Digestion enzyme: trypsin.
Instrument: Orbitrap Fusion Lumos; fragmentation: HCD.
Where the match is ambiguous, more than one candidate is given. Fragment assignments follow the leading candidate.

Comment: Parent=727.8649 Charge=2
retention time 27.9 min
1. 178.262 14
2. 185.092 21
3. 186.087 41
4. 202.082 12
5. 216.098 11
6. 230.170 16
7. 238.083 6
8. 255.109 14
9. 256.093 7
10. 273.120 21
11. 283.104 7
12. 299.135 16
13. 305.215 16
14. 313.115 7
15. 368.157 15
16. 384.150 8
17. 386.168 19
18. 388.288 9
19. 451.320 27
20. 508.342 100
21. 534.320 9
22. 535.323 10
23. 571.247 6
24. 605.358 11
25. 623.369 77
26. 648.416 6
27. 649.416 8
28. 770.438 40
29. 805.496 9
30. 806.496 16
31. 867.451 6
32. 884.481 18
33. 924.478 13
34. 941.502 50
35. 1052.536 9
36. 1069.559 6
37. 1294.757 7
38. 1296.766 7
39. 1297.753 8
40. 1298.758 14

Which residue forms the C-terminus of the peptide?
Residue: lysine (K).

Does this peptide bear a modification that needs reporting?
Yes, namely acetylation on the N-terminus and a TMTpro tag on K11.

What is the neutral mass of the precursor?
Take the m/z, subtract 1.00728, multiply what remains by 2, and you get 1453.715 Da.

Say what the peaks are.
b2+ 185.092
AN internal 186.087
NS internal 202.082
SQ internal 216.098
ANS-H2O internal 255.109
ANS internal 273.120
b3+ 299.135
cleaved tag 305.215
b4-H2O+ 368.157
b4+ 386.168
y1+ 451.320
y2+ 508.342
b6+ 571.247
y3-H2O+ 605.358
y3+ 623.369
y4+ 770.438
y5-NH3+ 867.451
y5+ 884.481
y6-NH3+ 924.478
y6+ 941.502
y7-NH3+ 1052.536
y7+ 1069.559

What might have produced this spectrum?
[+42.0106]-AANSQGNFDGK[+304.2071] (prob. 99%)

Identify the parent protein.
FUN14 domain-containing protein 2 (Fundc2, Q9D6K8), residues 2 to 12.